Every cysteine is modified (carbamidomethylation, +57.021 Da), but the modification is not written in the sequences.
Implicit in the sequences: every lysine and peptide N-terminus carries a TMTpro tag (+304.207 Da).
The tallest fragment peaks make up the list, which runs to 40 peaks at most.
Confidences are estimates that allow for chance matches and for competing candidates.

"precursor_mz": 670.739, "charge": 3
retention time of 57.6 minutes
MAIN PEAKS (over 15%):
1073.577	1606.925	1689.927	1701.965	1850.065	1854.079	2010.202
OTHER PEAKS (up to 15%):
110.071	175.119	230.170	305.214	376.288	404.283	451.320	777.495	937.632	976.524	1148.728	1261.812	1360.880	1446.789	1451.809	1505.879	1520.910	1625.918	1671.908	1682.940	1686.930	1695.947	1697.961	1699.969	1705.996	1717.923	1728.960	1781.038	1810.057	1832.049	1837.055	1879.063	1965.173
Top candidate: VTKPGGLVCLTTR [very strong]
Formula: C76[13C]14H158N20[15N]4O24S
Cleavages seen: 9 of 12
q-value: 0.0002
Protein: RCG21708, isoform CRA_a (Mettl27, A6J0G7)
Assignments:
175.12 y1
305.21 intact tag
376.29 a1
404.28 b1
937.63 b3
976.52 y9
1073.58 y10
1148.73 b6
1261.81 b7
1360.88 b8
1505.88 y11
1520.91 b9
1606.93 y12
2010.20 precursor

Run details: Sample species: Rattus norvegicus. Recorded for this sample: material: hippocampus; time: young adult (8 weeks old at start); tmt mix: ethanol gavage and water gavage rats; fraction: 21. The proteins underwent trypsin digestion. Note that the instrument was Q Exactive HF.